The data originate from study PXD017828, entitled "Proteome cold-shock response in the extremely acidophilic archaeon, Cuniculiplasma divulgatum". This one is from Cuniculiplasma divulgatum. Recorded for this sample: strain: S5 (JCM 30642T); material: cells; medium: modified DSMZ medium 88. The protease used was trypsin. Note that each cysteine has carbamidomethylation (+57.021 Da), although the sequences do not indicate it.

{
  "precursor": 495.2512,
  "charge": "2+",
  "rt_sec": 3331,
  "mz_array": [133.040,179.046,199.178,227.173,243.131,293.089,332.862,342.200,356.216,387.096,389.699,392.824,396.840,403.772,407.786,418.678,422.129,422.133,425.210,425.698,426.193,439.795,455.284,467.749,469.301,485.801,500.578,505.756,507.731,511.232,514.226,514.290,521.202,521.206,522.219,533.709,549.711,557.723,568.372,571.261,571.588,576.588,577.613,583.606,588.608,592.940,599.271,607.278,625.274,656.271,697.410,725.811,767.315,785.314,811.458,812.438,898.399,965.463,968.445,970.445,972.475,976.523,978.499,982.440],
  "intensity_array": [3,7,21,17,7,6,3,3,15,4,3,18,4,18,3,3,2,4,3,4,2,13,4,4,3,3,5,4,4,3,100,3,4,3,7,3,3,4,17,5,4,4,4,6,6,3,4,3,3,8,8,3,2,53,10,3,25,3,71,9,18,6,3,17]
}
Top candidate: ILELVENC
Chance of being right: 0.99
Runners-up: nothing close
Chemical formula: C42H72N10O15S | Calculated monoisotopic mass: 988.4899 Da | Error: -2.1 ppm | Share of listed intensity explained: 18% | Bond coverage: 6 of 7 | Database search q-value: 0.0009 | Protein match: Large ribosomal subunit protein eL8 (rpl7ae, A0A1N5VGH3) | Protein positions: 19-26 | Organism: Cuniculiplasma divulgatum | Measured neutral mass: 988.488 Da
Peak assignments:
- 179.046: y1
- 293.089: y2
- 422.133: y3
- 521.202: y4
- 227.173: b2
- 356.216: b3
- 469.301: b4
- 568.372: b5
- 697.410: b6
- 811.458: b7
- 199.178: a2